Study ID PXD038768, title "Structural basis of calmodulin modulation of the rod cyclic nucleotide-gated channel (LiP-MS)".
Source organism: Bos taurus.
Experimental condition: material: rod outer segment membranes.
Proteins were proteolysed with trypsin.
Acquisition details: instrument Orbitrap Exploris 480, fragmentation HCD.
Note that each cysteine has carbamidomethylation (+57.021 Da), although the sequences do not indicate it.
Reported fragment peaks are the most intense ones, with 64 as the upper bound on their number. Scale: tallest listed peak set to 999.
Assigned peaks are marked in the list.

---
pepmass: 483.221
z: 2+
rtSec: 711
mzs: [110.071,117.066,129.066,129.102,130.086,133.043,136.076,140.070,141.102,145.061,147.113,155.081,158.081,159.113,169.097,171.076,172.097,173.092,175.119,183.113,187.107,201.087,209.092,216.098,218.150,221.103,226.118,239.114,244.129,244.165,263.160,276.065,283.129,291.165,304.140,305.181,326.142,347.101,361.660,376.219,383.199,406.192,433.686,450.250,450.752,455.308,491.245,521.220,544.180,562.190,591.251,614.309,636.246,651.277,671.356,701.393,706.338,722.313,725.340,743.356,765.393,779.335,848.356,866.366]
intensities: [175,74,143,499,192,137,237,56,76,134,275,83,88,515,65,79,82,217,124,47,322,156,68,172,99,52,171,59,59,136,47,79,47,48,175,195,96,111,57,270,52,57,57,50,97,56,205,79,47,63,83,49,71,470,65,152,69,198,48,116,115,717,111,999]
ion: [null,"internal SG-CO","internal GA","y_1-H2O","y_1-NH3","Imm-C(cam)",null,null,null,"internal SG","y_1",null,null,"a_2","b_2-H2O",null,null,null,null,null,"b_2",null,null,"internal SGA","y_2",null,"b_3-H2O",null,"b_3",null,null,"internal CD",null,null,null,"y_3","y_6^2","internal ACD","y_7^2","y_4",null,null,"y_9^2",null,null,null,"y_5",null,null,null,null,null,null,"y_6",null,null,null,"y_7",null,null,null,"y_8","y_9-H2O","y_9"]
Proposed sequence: VSGACDASAK
Confidence: almost certain, 99%
Elemental formula: C37H64N12O16S
Backbone bonds with an ion: 9 of 9
Protein: Guanine nucleotide-binding protein G(I)/G(S)/G(T) subunit beta-1 (GNB1, P62871)
Residues: 200-209
Species: Bos taurus
Peptide ends: one end was not made by the enzyme